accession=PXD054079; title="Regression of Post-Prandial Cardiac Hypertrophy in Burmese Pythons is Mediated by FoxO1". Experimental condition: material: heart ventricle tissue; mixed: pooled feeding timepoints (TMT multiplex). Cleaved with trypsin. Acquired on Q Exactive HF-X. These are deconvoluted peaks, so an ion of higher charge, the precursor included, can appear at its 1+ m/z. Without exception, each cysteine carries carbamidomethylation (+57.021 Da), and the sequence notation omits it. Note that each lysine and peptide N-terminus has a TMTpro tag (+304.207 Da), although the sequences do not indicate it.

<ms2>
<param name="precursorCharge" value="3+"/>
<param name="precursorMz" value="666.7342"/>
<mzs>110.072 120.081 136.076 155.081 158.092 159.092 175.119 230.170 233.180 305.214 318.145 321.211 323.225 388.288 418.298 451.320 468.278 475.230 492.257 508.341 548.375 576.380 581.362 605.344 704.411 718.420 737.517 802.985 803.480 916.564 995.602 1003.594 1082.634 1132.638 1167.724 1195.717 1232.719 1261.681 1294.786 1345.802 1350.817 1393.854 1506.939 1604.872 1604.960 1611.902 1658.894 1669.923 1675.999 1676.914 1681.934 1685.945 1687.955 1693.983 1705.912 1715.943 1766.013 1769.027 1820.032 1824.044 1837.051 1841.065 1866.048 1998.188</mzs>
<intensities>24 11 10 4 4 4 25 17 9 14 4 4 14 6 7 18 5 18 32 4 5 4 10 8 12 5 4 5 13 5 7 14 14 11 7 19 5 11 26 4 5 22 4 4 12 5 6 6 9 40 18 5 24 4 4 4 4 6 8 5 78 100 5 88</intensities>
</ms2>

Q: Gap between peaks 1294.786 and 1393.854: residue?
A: A residue mass of 99.068, that of valine (V), matches the observed gap of 99.068.

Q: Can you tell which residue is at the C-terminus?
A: Arginine, R.

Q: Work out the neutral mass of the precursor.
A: Taking the proton mass 1.00728 off the m/z and then multiplying by 3 gives 1997.181 Da.

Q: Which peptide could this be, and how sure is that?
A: KEESIVVIPGYR - 0.99

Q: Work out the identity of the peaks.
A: 136.076 -> imm. Y, 158.092 -> y1-NH3, 175.119 -> y1, 305.214 -> tag ion, 318.145 -> internal PGY, 475.230 -> y4-NH3, 492.257 -> y4, 605.344 -> y5, 704.411 -> y6, 737.517 -> b1, 803.480 -> y7, 916.564 -> y8, 995.602 -> b3, 1003.594 -> y9, 1082.634 -> b4, 1132.638 -> y10, 1167.724 -> a5, 1195.717 -> b5, 1261.681 -> y11, 1294.786 -> b6, 1393.854 -> b7, 1506.939 -> b8, 1998.188 -> prec